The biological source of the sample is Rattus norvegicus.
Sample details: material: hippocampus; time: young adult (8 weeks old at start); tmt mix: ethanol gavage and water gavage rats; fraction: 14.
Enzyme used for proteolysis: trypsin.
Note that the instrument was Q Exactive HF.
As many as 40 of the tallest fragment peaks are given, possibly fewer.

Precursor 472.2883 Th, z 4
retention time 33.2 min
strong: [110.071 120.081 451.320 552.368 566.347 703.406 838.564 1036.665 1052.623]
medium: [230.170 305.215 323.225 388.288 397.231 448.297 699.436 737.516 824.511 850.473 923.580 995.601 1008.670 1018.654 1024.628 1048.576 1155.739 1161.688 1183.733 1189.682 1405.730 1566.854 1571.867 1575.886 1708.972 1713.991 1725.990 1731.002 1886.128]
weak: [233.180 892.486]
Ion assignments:
* 451.32 = y1
* 566.35 = y2
* 703.41 = y3
* 850.47 = y4
* 1048.58 = y6
* 737.52 = b1
* 838.56 = b2
* 1036.67 = b4
* 1183.73 = b5
* 1018.65 = b4-H2O
* 1008.67 = a4
* 1155.74 = a5
* 1886.13 = prec
* 110.07 = imm. H
* 120.08 = imm. F
* 305.22 = tag ion
Peptide: (tmtpro)-K(tmtpro)TPTFHDK(tmtpro)
Reliability: almost certain, 99%
Mods: a TMTpro tag on the N-terminus, a TMTpro tag on K1 and a TMTpro tag on K8 | Molecular formula: C68[13C]21H143N15[15N]6O22 | Calculated mass: 1885.1243 Da | Matched intensity: 57% | Bond coverage: 6 of 7 | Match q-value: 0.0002 | Source protein: Cytochrome c oxidase subunit 7B, mitochondrial (Cox7b, P80431) | Neutral mass: 1885.124 Da | Order not shown by the fragments: P3-T4